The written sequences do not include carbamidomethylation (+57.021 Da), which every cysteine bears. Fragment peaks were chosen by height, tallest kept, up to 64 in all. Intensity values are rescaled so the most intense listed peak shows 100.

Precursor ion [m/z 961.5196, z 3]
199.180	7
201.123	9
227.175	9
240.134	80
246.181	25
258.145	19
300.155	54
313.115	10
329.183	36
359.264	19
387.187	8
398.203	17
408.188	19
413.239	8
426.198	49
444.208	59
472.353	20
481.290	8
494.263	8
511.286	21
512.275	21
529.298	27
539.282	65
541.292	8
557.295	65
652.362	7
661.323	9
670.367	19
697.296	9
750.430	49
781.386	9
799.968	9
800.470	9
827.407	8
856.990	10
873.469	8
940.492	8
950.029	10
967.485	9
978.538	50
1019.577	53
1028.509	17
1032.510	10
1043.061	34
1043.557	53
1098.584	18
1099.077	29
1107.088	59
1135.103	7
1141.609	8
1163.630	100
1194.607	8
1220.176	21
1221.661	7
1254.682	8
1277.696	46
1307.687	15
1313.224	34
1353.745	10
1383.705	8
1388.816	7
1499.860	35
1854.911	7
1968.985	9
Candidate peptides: unidentified
Neutral mass: 2881.537 Da

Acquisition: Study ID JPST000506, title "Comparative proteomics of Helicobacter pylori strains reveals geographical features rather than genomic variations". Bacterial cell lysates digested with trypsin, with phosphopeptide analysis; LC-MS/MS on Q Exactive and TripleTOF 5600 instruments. Conditions of this sample: organism: Helicobacter pylori. Proteins were digested with trypsin.